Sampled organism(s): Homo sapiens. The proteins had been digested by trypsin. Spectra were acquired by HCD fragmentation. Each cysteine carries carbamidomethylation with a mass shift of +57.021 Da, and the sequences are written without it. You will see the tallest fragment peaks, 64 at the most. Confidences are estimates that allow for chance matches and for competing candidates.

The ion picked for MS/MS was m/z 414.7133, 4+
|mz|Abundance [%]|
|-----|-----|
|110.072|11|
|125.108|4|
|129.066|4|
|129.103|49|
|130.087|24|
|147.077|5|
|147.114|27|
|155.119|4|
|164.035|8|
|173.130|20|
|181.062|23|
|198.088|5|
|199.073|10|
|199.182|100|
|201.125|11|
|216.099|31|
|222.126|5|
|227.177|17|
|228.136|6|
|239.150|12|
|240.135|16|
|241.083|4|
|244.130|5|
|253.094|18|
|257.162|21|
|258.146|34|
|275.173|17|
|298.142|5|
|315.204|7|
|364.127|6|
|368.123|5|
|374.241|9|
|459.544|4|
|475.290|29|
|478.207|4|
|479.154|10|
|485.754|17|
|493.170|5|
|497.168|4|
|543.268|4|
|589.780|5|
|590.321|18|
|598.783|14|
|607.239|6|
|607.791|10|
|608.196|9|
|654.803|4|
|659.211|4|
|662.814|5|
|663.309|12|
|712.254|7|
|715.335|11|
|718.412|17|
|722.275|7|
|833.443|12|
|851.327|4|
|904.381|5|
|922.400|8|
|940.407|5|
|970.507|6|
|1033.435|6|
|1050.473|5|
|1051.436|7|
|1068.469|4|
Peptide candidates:
#1 LLSQEDHDKDTVQK, probability 99%
PTMs: none
Intensity explained: 72%
Backbone bonds with an ion: 11 of 13
Protein: Ankyrin repeat domain-containing protein 27 (ANKRD27, Q96NW4)
Position in protein: 416-429
Species: Homo sapiens
Order taken from the database: S3-Q4
Peaks accounted for:
- y1, 147.11
- y2, 275.17
- y3, 374.24
- y4, 475.29
- y5, 590.32
- y6, 718.41
- y7, 833.44
- y8, 970.51
- y8^2, 485.75
- y9^2, 543.27
- y10^2, 607.79
- y12^2, 715.34
- b2, 227.18
- y1-H2O, 129.10
- y1-NH3, 130.09
- y2-H2O, 257.16
- y2-NH3, 258.15
- y10-H2O^2, 598.78
- y11-H2O^2, 662.81
- y11-NH3^2, 663.31
- a2, 199.18
- internal-LS-CO, 173.13
- internal-SQ-H2O, 198.09
- internal-LS, 201.13
- internal-SQ, 216.10
- internal-VQ, 228.14
- internal-DK, 244.13
- internal-DH, 253.09
- internal-DHD, 368.12
- internal-EDHD, 497.17
- Imm-H, 110.07